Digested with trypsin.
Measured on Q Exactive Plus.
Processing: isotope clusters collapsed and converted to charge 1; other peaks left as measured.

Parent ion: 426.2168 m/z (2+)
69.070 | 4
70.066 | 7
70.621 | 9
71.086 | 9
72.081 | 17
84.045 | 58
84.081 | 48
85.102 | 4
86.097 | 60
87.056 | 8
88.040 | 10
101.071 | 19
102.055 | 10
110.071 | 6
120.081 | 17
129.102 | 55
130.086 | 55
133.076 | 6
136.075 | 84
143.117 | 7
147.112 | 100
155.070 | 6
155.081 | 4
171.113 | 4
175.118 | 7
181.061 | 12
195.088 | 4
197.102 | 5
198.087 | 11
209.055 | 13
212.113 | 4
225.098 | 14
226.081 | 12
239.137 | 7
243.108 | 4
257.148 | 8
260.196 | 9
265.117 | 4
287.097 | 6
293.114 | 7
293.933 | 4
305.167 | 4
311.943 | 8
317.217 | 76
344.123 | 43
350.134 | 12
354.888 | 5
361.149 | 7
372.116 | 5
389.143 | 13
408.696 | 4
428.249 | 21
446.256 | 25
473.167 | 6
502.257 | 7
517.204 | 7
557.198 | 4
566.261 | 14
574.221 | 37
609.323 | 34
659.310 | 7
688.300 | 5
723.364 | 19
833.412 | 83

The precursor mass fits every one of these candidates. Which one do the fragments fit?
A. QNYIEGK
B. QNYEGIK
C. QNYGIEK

Option B.

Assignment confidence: 99%
Fragment assignments:
147.11  y(1) +K
260.20  y(2) +I
317.22  y(3) +G
446.26  y(4) +E
609.32  y(5) +Y
305.17  y(5)²⁺
723.36  y(6) +N
243.11  b(2) +QN
129.10  y(1)-H2O
130.09  y(1)-NH3
428.25  y(4)-H2O
225.10  b(2)-H2O
226.08  b(2)-NH3
389.14  b(3)-NH3
517.20  b(4)-H2O
574.22  b(5)-H2O
101.07  a(1)
143.12  int GI-CO
171.11  int GI
265.12  int YE-CO
293.11  int YE
350.13  int YEG
84.05  imm. E-H2O
84.08  imm. K-NH3
86.10  imm. L/I
87.06  imm. N
102.06  imm. E
136.08  imm. Y